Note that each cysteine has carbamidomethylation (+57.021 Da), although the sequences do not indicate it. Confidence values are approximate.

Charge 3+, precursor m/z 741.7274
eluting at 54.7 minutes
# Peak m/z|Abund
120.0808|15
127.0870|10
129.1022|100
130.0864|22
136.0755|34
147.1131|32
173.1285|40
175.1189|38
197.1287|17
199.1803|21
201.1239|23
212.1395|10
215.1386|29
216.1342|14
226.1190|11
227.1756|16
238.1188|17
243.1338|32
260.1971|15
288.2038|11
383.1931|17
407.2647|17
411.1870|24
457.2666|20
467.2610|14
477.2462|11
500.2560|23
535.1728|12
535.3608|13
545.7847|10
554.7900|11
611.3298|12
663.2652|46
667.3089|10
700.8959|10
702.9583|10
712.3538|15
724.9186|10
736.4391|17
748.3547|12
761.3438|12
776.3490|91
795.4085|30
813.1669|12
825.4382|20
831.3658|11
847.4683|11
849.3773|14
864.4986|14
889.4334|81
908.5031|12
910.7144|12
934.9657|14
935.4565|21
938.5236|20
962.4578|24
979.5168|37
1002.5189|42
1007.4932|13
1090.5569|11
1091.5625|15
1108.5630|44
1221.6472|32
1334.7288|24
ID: KM[+15.9949]EEEILLLEDQNSKFIK [firm, 99%]
Elemental formula: C98H163N23O33S | Precursor mass error: +4.5 ppm | Intensity explained: 63% | Cleavages seen: 12 of 17 | Source protein: Myosin-10 (MYH10, P35580) | Residues: 982-999 | Protein's organism: Homo sapiens | Measured neutral mass: 2222.160 Da | Residues whose order the peaks leave open: K1-E5, N13-S14
Peaks accounted for:
- y1-H2O, 129.1022
- b6, 776.3490
- b7, 889.4334
- b5, 663.2652
- y9, 1108.5630
- b8, 1002.5189
- y8, 979.5168
- y1, 147.1131
- y10, 1221.6472
- internal-EI, 243.1338
- internal-EI-CO, 215.1386
- y11, 1334.7288
- y1-NH3, 130.0864
- internal-IL-CO, 199.1803
- b8-CH4SO, 938.5236
- b7-CH4SO, 825.4382
- y3, 407.2647
- y6, 736.4391
- internal-IL, 227.1756
- y2, 260.1971
- b6-CH4SO, 712.3538
- Imm-F, 120.0808
- y7, 864.4986
- internal-SK, 216.1342
- y4, 535.3608
- internal-M[+15.9949]EEE, 535.1728
- y10(2+), 611.3298
- a6, 748.3547
- y7-NH3, 847.4683
- y9-H2O, 1090.5569
- internal-NSKF, 477.2462
- y9(2+), 554.7900
- b2-CH4SO, 212.1395
- y9-H2O(2+), 545.7847

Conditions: The analysed material came from Homo sapiens. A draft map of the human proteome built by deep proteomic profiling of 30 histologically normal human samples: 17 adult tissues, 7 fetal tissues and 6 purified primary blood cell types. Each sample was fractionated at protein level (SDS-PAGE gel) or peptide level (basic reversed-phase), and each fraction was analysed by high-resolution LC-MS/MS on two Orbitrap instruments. Recorded for this sample: clinical group: histologically normal; time: fetal; material: ovary; extract: basic reversed-phase peptide fractionation; method: basic reversed-phase fractionation, LTQ Orbitrap Elite; fraction: 05. The sample was digested using trypsin. The fragmentation method was HCD.